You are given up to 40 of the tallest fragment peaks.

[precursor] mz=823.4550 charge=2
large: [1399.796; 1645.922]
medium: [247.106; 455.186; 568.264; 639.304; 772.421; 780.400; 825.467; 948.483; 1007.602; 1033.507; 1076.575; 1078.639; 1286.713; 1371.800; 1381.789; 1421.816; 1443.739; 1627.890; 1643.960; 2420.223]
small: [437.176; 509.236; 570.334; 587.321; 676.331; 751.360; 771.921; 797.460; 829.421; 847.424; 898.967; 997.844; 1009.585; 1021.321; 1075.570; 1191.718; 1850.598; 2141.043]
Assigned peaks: y2 = 247.11, y5 = 570.33, y7 = 797.46, y9 = 1007.60, y10 = 1078.64, y11 = 1191.72, y13 = 1421.82, b4 = 455.19, b5 = 568.26, b6 = 639.30, b10 = 1076.58, b11++ = 587.32, b12 = 1286.71, b13 = 1399.80, b4-H2O = 437.18, b13-H2O = 1381.79, a13 = 1371.80
Call: SHTELAPLRAPLIPM [99%]
Mods: none; Chemical formula: C74H124N20O20S; Mass error: -4.1 ppm; From protein: SPARC (SPARC, P09486); Taxon: Homo sapiens; Precursor neutral mass: 1644.895 Da; Order not shown by the fragments: S1-H2, T3-E4, P7-L8, R9-A10, P14-M15

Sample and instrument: The sample is from Homo sapiens. Take into account that no protease digestion was applied to these peptides. The mass spectrometer was Bruker Daltonics timsTOF series.